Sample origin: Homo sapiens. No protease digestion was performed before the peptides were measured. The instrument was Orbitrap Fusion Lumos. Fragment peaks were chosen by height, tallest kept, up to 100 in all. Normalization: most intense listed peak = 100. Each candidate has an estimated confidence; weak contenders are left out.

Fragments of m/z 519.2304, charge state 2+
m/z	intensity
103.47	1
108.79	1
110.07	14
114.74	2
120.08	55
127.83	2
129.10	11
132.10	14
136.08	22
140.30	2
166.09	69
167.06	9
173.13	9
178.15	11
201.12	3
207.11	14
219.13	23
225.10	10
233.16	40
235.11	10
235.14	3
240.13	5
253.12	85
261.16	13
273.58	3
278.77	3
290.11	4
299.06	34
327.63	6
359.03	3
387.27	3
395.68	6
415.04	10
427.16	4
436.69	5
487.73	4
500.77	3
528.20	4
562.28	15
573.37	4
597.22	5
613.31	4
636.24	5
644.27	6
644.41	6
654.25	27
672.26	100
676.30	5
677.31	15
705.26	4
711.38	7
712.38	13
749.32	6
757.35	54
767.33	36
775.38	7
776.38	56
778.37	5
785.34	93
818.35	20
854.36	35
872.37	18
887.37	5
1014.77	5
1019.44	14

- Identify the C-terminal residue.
  Phenylalanine [F].

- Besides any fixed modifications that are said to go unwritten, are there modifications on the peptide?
  Nope.

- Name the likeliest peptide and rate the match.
  1. HSSDTSGLSF [firm]

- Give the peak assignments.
  672.26: b7
785.34: b8
253.12: y2
166.09: y1
120.08: F immonium
757.35: a8
767.33: b8-H2O
854.36: b9-H2O
654.25: b7-H2O
872.37: b9
110.07: H immonium
225.10: b2
235.11: y2-H2O
173.13: int. LS-CO
327.63: b7-H2O²⁺
436.69: b9²⁺
597.22: b6-H2O
528.20: b5
427.16: b4
201.12: int. LS